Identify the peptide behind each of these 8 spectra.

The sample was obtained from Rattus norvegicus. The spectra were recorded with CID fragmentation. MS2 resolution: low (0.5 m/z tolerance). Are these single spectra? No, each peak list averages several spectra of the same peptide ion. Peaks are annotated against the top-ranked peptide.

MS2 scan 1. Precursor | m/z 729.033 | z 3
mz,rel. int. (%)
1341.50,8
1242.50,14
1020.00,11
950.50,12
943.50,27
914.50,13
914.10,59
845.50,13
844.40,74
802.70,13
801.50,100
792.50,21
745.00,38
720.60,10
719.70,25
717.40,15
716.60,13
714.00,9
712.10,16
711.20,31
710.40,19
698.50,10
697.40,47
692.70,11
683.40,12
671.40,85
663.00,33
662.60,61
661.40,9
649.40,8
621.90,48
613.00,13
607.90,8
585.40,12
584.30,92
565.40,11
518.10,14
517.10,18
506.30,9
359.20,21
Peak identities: 801.50 [b14^2]; 584.30 [y6]; 671.40 [b12^2]; 844.40 [y8]; 662.60 [b12-18^2]; 914.10 [b17^2]; 697.40 [y7]; 745.00 [b13^2]; 359.20 [y3]; 792.50 [b14-18^2 or b7]; 845.50 [y8 isotope]; 585.40 [y6 isotope]; 950.50 [b9]; 1020.00 [y19-17^2 or y19-18^2]; 698.50 [y7 isotope]; 1341.50 [b12]
Likeliest peptide: EYLSSLVGTDFEM[Oxidation]IAPGALR
How sure: strong

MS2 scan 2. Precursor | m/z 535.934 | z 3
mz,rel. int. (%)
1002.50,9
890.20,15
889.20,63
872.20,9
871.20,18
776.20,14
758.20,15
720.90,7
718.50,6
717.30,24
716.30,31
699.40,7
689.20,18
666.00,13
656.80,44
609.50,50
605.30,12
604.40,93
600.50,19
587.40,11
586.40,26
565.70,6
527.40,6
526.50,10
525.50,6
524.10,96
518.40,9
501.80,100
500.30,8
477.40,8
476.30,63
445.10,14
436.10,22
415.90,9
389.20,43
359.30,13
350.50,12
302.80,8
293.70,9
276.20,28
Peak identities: 501.80 [y8^2]; 604.40 [b5]; 476.30 [b4]; 889.20 [y7]; 609.50 [b10^2]; 389.20 [y3]; 600.50 [b10-18^2]; 890.20 [y7 isotope]; 776.20 [y6]; 445.10 [y7^2]; 359.30 [b6^2]; 605.30 [b5 isotope]; 1002.50 [y8]; 415.90 [b7^2]; 302.80 [b5^2]; 477.40 [b4 isotope]; 699.40 [b6-18]; 565.70 [y9^2]
Likeliest peptide: E[Glu->pyro-Glu]GFC[Carbamidomethyl]QLLQQMKNK
How sure: strong

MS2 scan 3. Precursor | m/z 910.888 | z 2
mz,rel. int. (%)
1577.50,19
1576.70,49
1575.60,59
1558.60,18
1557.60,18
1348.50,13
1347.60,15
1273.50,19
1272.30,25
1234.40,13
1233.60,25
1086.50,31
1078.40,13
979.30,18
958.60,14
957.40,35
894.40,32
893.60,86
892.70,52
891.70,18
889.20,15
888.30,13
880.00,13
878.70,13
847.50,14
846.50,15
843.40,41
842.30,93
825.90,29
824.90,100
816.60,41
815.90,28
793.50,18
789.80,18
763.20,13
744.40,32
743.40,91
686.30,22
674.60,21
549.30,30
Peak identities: 824.90 [y15^2]; 842.30 [y8]; 743.40 [y7]; 1575.60 [b15]; 1576.70 [b15 isotope]; 843.40 [y8 isotope]; 957.40 [y9]; 744.40 [y7 isotope]; 1086.50 [y10]; 549.30 [y5]; 1272.30 [b12]; 1233.60 [y11]; 686.30 [y6]; 674.60 [y12^2]; 1273.50 [b12 isotope]; 789.80 [y14^2]; 1557.60 [b15-18]; 979.30 [b9]; 1347.60 [y12]; 958.60 [y9 isotope]; 1234.40 [y11 isotope]; 1348.50 [y12 isotope]; 1078.40 [b10]
Likeliest peptide: GDATENFEDVGHSTDAR
How sure: very strong

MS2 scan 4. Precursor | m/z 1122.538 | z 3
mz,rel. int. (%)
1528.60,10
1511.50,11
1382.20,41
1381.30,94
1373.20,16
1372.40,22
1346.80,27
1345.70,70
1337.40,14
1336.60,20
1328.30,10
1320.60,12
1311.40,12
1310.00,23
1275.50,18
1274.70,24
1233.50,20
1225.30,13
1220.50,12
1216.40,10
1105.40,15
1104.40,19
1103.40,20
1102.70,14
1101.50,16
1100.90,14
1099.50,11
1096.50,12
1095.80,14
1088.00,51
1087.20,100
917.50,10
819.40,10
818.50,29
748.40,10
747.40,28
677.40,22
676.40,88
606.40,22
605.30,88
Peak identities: 1381.30 [b26^2]; 605.30 [y5]; 676.40 [y6]; 1345.70 [b25^2]; 818.50 [y8]; 747.40 [y7]; 1274.70 [y12]; 606.40 [y5 isotope]; 1372.40 [b26-18^2]; 677.40 [y6 isotope]; 1233.50 [b11]; 1275.50 [y12 isotope]; 1225.30 [b22^2]; 1320.60 [b12]; 748.40 [y7 isotope]; 917.50 [y9]
Likeliest peptide: AAQEANIC[Carbamidomethyl]YVISSYASYSLEDIVAAAPEGFR
How sure: strong

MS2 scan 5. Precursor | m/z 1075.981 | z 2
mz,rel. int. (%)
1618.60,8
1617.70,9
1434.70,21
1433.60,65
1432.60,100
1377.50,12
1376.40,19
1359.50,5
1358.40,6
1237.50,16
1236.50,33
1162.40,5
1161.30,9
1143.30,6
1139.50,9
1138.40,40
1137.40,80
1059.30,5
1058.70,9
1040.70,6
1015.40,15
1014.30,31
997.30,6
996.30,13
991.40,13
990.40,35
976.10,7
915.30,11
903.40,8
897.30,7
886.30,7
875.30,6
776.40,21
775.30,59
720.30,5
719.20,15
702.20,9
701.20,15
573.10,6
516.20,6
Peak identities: 1432.60 [y13]; 1137.40 [y10]; 1433.60 [y13 isotope]; 775.30 [y7]; 1138.40 [y10 isotope]; 990.40 [y9]; 1236.50 [y11]; 1014.30 [b10]; 776.40 [y7 isotope]; 1376.40 [b13]; 1237.50 [y11 isotope]; 701.20 [b7-18]; 719.20 [b7]; 1015.40 [b10 isotope]; 991.40 [y9 isotope]; 996.30 [b10-18]; 1377.50 [b13 isotope]; 915.30 [b9]; 1161.30 [b11]; 1617.70 [y15]; 903.40 [y8]; 1618.60 [y15 isotope]; 886.30 [y8-17]; 897.30 [b9-18]; 976.10 [y18^2]; 1358.40 [b13-18]; 516.20 [b5-18]; 1143.30 [b11-18]; 573.10 [b6-18]; 875.30 [y16^2]; 1162.40 [b11 isotope]; 720.30 [b7 isotope]
Likeliest peptide: EASDMGQPVVFSQPESDEAK
How sure: strong

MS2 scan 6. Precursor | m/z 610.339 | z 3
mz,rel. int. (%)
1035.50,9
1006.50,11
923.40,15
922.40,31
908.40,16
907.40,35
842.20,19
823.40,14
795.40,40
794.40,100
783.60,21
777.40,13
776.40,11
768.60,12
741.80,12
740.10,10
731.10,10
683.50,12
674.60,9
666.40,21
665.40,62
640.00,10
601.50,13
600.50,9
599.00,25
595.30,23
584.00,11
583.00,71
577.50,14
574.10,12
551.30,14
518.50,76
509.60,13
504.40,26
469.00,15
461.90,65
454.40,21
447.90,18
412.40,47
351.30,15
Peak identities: 794.40 [y7]; 518.50 [b9^2]; 583.00 [b10^2]; 461.90 [b8^2]; 665.40 [y6]; 412.40 [b7^2]; 795.40 [y7 isotope]; 907.40 [y8]; 922.40 [b8]; 666.40 [y6 isotope]; 454.40 [y8^2]; 842.20 [b15^2]; 908.40 [y8 isotope]; 923.40 [b8 isotope]; 823.40 [b7]; 551.30 [y5]; 777.40 [y7-17]; 1006.50 [y9]; 776.40 [y7-18]; 640.00 [b11^2]; 1035.50 [b9]
Likeliest peptide: E[Glu->pyro-Glu]NTRSPRVLENLPPPK
How sure: strong

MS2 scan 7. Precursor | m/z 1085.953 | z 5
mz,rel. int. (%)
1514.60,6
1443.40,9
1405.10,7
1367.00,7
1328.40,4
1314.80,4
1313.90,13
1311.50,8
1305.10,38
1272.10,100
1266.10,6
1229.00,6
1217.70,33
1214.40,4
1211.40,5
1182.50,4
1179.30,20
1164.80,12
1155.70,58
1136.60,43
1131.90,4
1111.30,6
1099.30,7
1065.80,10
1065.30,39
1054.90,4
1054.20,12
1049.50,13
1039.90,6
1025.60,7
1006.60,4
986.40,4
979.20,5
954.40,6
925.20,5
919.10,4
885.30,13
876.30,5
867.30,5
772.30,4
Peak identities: 1155.70 [y32^3]; 1136.60 [y31^3]; 1065.30 [y29^3]; 1305.10 [y36^3]; 1217.70 [y34^3]; 1179.30 [y33^3]; 885.30 [b10]; 1313.90 [y24^2]; 1443.40 [y40^3]; 1099.30 [b12]; 1514.60 [b16]; 867.30 [b10-18]; 1006.60 [y18^2]; 1328.40 [b15]; 1214.40 [b13]; 772.30 [b9]; 986.40 [b11]
Likeliest peptide: AISGGEADAITLDGGWVYDAGLTPNNLKPVAAEFYGSLEHPQTHYLAVAVVK
How sure: strong

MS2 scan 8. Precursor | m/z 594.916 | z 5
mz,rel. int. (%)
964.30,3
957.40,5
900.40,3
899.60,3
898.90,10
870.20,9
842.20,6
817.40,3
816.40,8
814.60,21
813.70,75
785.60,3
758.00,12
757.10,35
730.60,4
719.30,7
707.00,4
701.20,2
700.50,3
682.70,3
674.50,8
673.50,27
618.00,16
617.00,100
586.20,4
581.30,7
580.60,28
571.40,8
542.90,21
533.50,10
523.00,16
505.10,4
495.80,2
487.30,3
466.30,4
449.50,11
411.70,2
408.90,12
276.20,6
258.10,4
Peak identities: 617.00 [y11^2]; 813.70 [b14^2]; 757.10 [b13^2]; 673.50 [y12^2]; 523.00 [y9^2]; 408.90 [y7^2]; 898.90 [b16^2]; 870.20 [b15^2]; 816.40 [y7]; 719.30 [y6]; 276.20 [y2]; 466.30 [y8^2]; 258.10 [y2-18]; 817.40 [y7 isotope]; 700.50 [b12^2]; 964.30 [b17^2]
Likeliest peptide: FPIIDDKDRDLAILLGMLDPAEKDEK
How sure: strong